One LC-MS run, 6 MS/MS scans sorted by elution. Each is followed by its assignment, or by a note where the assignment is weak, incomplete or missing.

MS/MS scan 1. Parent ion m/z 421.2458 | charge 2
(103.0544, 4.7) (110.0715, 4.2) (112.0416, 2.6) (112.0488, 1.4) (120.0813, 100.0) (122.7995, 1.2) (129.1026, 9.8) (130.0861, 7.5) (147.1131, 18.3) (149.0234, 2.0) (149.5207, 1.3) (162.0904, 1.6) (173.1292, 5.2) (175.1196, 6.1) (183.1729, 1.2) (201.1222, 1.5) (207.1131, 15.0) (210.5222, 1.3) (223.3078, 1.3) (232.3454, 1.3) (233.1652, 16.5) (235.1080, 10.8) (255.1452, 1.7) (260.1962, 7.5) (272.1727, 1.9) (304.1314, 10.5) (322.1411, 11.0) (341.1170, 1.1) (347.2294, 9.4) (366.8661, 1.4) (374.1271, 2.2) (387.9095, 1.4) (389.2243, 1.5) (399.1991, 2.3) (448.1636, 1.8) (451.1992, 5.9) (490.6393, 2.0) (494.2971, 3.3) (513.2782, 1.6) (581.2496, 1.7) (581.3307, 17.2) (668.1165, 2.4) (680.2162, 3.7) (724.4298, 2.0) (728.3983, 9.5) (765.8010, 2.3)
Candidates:
1) LFSFSIK	near certain, 98%
Share of listed intensity explained: 79%
Bond coverage: 6 of 6
Source protein: ABC transporter ATP-binding protein/peptidase (TPE_1137, S5ZZF3)
Fragment matches:
(103.0544, 4.7) [?] (110.0715, 4.2) [?] (112.0416, 2.6) [?] (112.0488, 1.4) [?] (120.0813, 100.0) [imm(F)] (122.7995, 1.2) [?] (129.1026, 9.8) [y(1)-H2O] (130.0861, 7.5) [y(1)-NH3] (147.1131, 18.3) [y(1)] (149.0234, 2.0) [?] (149.5207, 1.3) [?] (162.0904, 1.6) [?] (173.1292, 5.2) [int(SI-CO)] (175.1196, 6.1) [?] (183.1729, 1.2) [?] (201.1222, 1.5) [int(SI)] (207.1131, 15.0) [int(FS-CO)] (210.5222, 1.3) [?] (223.3078, 1.3) [?] (232.3454, 1.3) [?] (233.1652, 16.5) [a(2)] (235.1080, 10.8) [int(FS)] (255.1452, 1.7) [?] (260.1962, 7.5) [y(2)] (272.1727, 1.9) [?] (304.1314, 10.5) [int(SFS-H2O)] (322.1411, 11.0) [int(SFS)] (341.1170, 1.1) [?] (347.2294, 9.4) [y(3)] (366.8661, 1.4) [?] (374.1271, 2.2) [?] (387.9095, 1.4) [?] (389.2243, 1.5) [?] (399.1991, 2.3) [?] (448.1636, 1.8) [?] (451.1992, 5.9) [?] (490.6393, 2.0) [?] (494.2971, 3.3) [y(4)] (513.2782, 1.6) [?] (581.2496, 1.7) [?] (581.3307, 17.2) [y(5)] (668.1165, 2.4) [?] (680.2162, 3.7) [?] (724.4298, 2.0) [?] (728.3983, 9.5) [y(6)] (765.8010, 2.3) [?]

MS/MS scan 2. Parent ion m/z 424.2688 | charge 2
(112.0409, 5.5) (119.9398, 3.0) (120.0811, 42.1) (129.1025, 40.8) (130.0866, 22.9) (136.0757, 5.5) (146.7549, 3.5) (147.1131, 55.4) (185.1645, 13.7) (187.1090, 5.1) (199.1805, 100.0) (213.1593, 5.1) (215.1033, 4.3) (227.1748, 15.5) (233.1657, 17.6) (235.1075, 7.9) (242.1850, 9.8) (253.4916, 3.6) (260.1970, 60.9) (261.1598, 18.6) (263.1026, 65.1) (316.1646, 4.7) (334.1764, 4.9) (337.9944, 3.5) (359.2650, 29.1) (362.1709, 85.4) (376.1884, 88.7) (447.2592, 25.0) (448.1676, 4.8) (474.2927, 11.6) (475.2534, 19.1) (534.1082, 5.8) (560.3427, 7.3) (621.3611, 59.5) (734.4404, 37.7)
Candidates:
1) ILFDVIK	very likely, 95%
Share of listed intensity explained: 91%
Bond coverage: 6 of 6
Fragment matches:
(112.0409, 5.5) [?] (119.9398, 3.0) [?] (120.0811, 42.1) [imm(F)] (129.1025, 40.8) [y(1)-H2O] (130.0866, 22.9) [y(1)-NH3] (136.0757, 5.5) [?] (146.7549, 3.5) [?] (147.1131, 55.4) [y(1)] (185.1645, 13.7) [int(VI-CO)] (187.1090, 5.1) [int(DV-CO)] (199.1805, 100.0) [a(2)] (213.1593, 5.1) [int(VI)] (215.1033, 4.3) [int(DV)] (227.1748, 15.5) [b(2)] (233.1657, 17.6) [int(LF-CO)] (235.1075, 7.9) [int(FD-CO)] (242.1850, 9.8) [y(2)-H2O] (253.4916, 3.6) [?] (260.1970, 60.9) [y(2)] (261.1598, 18.6) [int(LF)] (263.1026, 65.1) [int(FD)] (316.1646, 4.7) [?] (334.1764, 4.9) [?] (337.9944, 3.5) [?] (359.2650, 29.1) [y(3)] (362.1709, 85.4) [int(FDV)] (376.1884, 88.7) [int(LFD)] (447.2592, 25.0) [?] (448.1676, 4.8) [?] (474.2927, 11.6) [y(4)] (475.2534, 19.1) [int(LFDV)] (534.1082, 5.8) [?] (560.3427, 7.3) [?] (621.3611, 59.5) [y(5)] (734.4404, 37.7) [y(6)]

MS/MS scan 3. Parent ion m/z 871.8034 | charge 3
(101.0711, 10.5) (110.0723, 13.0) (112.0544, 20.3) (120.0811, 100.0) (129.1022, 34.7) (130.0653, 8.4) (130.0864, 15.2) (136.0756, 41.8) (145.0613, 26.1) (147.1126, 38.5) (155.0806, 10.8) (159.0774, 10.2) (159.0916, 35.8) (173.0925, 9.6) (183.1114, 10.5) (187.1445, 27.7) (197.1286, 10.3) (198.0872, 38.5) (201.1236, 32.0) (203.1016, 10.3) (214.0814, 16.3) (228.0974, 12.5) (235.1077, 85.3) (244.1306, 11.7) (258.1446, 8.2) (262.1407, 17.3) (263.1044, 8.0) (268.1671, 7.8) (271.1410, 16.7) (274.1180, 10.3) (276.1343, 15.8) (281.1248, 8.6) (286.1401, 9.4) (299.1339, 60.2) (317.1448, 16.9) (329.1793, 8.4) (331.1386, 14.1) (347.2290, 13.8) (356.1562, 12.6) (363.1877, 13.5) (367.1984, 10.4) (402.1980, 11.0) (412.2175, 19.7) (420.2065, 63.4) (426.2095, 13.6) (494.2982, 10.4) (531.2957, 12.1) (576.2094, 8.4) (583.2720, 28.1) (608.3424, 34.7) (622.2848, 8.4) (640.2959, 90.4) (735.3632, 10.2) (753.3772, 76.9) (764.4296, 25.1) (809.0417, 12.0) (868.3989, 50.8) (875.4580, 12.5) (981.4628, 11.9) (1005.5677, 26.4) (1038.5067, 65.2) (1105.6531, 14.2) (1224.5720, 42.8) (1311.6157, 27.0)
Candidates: unassigned
Some peaks fit a peptide that may have been co-isolated: GSATLSWGIDLGYGTDK (2+), giving b(2) 145.0613, y(1) 147.1126, y(2) 262.1407, b(4) 317.1448, y(3) 363.1877, y(4) 420.2065, y(5) 583.2720, y(6) 640.2959, y(7) 753.3772, y(8) 868.3989, y(10) 1038.5067, y(12) 1311.6157

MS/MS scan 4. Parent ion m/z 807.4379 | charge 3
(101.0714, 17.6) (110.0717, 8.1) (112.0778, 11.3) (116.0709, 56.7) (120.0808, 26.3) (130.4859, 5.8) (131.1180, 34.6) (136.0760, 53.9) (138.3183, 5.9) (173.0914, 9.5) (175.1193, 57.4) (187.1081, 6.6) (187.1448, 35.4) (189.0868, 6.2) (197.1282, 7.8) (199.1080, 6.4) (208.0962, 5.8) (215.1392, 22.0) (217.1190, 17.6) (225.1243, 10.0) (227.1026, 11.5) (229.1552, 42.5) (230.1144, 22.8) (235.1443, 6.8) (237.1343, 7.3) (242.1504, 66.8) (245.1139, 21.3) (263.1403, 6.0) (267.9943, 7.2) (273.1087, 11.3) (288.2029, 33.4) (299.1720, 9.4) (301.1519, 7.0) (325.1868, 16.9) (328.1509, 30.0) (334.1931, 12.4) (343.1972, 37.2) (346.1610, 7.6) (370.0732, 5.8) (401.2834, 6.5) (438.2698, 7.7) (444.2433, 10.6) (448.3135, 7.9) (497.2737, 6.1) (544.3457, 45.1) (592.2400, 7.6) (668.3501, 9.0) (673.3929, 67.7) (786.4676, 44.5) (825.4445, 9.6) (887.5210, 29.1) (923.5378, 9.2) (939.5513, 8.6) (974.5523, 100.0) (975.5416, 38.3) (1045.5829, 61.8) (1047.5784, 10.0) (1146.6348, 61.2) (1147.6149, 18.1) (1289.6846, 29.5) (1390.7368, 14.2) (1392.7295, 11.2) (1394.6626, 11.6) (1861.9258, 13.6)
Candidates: unidentified

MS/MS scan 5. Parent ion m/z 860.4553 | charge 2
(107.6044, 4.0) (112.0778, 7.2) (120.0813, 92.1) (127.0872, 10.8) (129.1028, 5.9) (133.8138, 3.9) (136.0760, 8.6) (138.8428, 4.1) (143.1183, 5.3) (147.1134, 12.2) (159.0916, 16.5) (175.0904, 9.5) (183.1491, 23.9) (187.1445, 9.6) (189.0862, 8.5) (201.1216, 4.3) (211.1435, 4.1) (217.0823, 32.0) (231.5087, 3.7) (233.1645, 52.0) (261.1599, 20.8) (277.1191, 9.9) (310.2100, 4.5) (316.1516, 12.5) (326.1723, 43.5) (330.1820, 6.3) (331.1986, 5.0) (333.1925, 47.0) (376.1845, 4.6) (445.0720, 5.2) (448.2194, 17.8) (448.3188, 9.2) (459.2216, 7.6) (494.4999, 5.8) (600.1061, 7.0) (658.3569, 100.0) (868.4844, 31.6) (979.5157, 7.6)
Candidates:
1) FLSEVFEPIPIDWK	very likely, 90%
Share of listed intensity explained: 78%
Bond coverage: 5 of 13
Source protein: Transcriptional regulator (TPE_1909, S6A0V2)
Fragment matches:
(107.6044, 4.0) [?] (112.0778, 7.2) [?] (120.0813, 92.1) [imm(F)] (127.0872, 10.8) [?] (129.1028, 5.9) [y(1)-H2O] (133.8138, 3.9) [?] (136.0760, 8.6) [?] (138.8428, 4.1) [?] (143.1183, 5.3) [?] (147.1134, 12.2) [y(1)] (159.0916, 16.5) [imm(W)] (175.0904, 9.5) [?] (183.1491, 23.9) [int(PI-CO)] (187.1445, 9.6) [?] (189.0862, 8.5) [int(SE-CO)] (201.1216, 4.3) [int(LS)] (211.1435, 4.1) [int(PI)] (217.0823, 32.0) [int(SE)] (231.5087, 3.7) [?] (233.1645, 52.0) [a(2)] (261.1599, 20.8) [b(2)] (277.1191, 9.9) [int(FE)] (310.2100, 4.5) [?] (316.1516, 12.5) [int(SEV)] (326.1723, 43.5) [int(PID)] (330.1820, 6.3) [b(3)-H2O] (331.1986, 5.0) [?] (333.1925, 47.0) [y(2)] (376.1845, 4.6) [int(EVF)] (445.0720, 5.2) [?] (448.2194, 17.8) [y(3)] (448.3188, 9.2) [?] (459.2216, 7.6) [b(4)-H2O] (494.4999, 5.8) [?] (600.1061, 7.0) [?] (658.3569, 100.0) [y(5)] (868.4844, 31.6) [?] (979.5157, 7.6) [?]

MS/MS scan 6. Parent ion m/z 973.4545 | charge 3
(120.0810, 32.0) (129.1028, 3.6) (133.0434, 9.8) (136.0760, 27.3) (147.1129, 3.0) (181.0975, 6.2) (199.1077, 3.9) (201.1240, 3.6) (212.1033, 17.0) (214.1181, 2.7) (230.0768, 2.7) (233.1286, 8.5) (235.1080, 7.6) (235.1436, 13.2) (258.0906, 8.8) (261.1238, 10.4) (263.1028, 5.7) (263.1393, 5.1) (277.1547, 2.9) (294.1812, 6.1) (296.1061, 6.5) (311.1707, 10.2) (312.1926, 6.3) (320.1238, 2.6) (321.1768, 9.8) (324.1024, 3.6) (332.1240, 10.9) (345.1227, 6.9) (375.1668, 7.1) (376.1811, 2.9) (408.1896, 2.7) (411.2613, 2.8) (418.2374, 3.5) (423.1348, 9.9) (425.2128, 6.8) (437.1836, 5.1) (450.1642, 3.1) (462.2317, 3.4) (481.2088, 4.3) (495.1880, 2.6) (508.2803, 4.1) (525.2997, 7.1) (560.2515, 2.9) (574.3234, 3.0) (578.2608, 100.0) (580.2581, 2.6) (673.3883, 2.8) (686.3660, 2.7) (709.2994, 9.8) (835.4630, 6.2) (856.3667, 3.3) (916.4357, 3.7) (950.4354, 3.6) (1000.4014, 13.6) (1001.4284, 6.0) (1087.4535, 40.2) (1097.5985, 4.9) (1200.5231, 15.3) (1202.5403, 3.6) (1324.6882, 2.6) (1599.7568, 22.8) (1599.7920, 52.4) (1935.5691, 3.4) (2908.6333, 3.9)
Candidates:
1) DFC(cam)YLVNPYFPPENLVHEMTASFK	toss-up, 60%
2) something unlisted	toss-up, 40%
Fragment matches:
(120.0810, 32.0) [imm(F)] (129.1028, 3.6) [y(1)-H2O] (133.0434, 9.8) [imm(C(cam))] (136.0760, 27.3) [imm(Y)] (147.1129, 3.0) [y(1)] (181.0975, 6.2) [?] (199.1077, 3.9) [?] (201.1240, 3.6) [?] (212.1033, 17.0) [?] (214.1181, 2.7) [?] (230.0768, 2.7) [?] (233.1286, 8.5) [?] (235.1080, 7.6) [a(2)] (235.1436, 13.2) [?] (258.0906, 8.8) [?] (261.1238, 10.4) [?] (263.1028, 5.7) [b(2)] (263.1393, 5.1) [?] (277.1547, 2.9) [y(5)²⁺] (294.1812, 6.1) [y(2)] (296.1061, 6.5) [?] (311.1707, 10.2) [int(VNP)] (312.1926, 6.3) [?] (320.1238, 2.6) [?] (321.1768, 9.8) [?] (324.1024, 3.6) [?] (332.1240, 10.9) [?] (345.1227, 6.9) [?] (375.1668, 7.1) [int(NPY)] (376.1811, 2.9) [?] (408.1896, 2.7) [int(PYF)] (411.2613, 2.8) [?] (418.2374, 3.5) [?] (423.1348, 9.9) [b(3)] (425.2128, 6.8) [?] (437.1836, 5.1) [int(C(cam)YL)] (450.1642, 3.1) [?] (462.2317, 3.4) [?] (481.2088, 4.3) [?] (495.1880, 2.6) [?] (508.2803, 4.1) [?] (525.2997, 7.1) [?] (560.2515, 2.9) [?] (574.3234, 3.0) [?] (578.2608, 100.0) [?] (580.2581, 2.6) [?] (673.3883, 2.8) [?] (686.3660, 2.7) [?] (709.2994, 9.8) [?] (835.4630, 6.2) [?] (856.3667, 3.3) [?] (916.4357, 3.7) [?] (950.4354, 3.6) [y(8)] (1000.4014, 13.6) [?] (1001.4284, 6.0) [?] (1087.4535, 40.2) [?] (1097.5985, 4.9) [?] (1200.5231, 15.3) [?] (1202.5403, 3.6) [?] (1324.6882, 2.6) [?] (1599.7568, 22.8) [?] (1599.7920, 52.4) [y(14)] (1935.5691, 3.4) [?] (2908.6333, 3.9) [?]

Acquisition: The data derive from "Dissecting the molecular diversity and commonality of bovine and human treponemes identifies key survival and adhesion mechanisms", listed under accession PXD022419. Recorded for this sample: organism: Treponema pedis; material: cell pellet. The enzyme used for digestion was trypsin. Data were collected on Q Exactive.